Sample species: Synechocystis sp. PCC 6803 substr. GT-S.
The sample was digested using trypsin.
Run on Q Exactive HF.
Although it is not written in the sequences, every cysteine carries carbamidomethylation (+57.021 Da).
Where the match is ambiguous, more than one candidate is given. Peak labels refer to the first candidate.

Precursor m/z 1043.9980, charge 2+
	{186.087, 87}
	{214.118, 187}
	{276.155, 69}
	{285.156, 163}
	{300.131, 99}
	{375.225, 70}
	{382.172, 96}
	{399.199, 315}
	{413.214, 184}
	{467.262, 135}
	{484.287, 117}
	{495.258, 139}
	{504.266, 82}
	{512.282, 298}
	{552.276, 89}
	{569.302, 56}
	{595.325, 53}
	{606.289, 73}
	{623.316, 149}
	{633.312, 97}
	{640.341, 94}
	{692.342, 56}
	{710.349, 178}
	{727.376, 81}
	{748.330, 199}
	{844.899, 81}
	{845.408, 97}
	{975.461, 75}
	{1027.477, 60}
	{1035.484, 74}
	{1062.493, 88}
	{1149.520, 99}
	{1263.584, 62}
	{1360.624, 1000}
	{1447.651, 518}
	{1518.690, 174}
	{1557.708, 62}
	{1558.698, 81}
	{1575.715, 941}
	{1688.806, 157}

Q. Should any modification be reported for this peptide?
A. None to report.

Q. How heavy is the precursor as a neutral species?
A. By the relation M = (m/z − 1.00728) × 2, M is 2085.981 Da.

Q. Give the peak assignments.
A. 186.087: internal-NA, 214.118: b_2, 276.155: y_2, 285.156: b_3, 300.131: internal-NAN, 375.225: y_3, 382.172: b_4-NH3, 399.199: b_4, 413.214: internal-NANI, 484.287: a_5, 495.258: b_5-NH3, 504.266: y_4, 512.282: b_5, 552.276: b_6-NH3, 569.302: b_6, 623.316: b_7-NH3, 633.312: y_5, 640.341: b_7, 710.349: b_8-NH3, 727.376: b_8, 748.330: y_6, 844.899: y_16²⁺, 845.408: y_16²⁺ iso1, 975.461: y_8, 1035.484: precursor-NH3²⁺, 1062.493: y_9, 1149.520: y_10, 1263.584: y_11, 1360.624: y_12, 1447.651: y_13, 1518.690: y_14, 1557.708: y_15-H2O, 1558.698: y_15-NH3, 1575.715: y_15, 1688.806: y_16

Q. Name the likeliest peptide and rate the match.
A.
* VNANIGASPNSSNIDEEVEK [0.98]